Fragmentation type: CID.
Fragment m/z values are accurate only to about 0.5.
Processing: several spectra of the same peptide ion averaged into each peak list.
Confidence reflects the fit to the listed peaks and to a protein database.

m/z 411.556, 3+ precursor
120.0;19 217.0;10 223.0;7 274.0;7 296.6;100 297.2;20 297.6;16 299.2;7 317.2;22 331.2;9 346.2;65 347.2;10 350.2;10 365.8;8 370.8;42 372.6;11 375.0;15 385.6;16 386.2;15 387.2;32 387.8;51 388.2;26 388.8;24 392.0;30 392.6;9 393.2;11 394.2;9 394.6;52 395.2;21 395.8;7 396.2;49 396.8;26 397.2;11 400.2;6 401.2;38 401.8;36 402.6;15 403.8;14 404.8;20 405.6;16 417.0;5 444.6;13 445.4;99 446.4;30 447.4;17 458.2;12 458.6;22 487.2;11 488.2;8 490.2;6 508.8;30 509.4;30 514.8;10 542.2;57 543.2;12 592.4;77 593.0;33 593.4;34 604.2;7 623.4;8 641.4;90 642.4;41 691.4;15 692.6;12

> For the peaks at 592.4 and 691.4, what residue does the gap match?
The residue matching the gap of 99.0 is valine (V), residue mass 99.1.

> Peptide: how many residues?
Its length is 12 residues.

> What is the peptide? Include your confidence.
TDPVEVFGAGLK
Certainty: 0.99

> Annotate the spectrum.
y3: 317.2
y5: 445.4
y5++: 223.0
y6: 592.4
y6++: 296.6
y7: 691.4
y7++: 346.2
y10++: 508.8
b2: 217.0
b5: 542.2
b6: 641.4
b7++: 394.6
b10++: 487.2
y3-H2O: 299.2
immonium F: 120.0
y5 13C: 446.4
b5 13C: 543.2
b6 13C: 642.4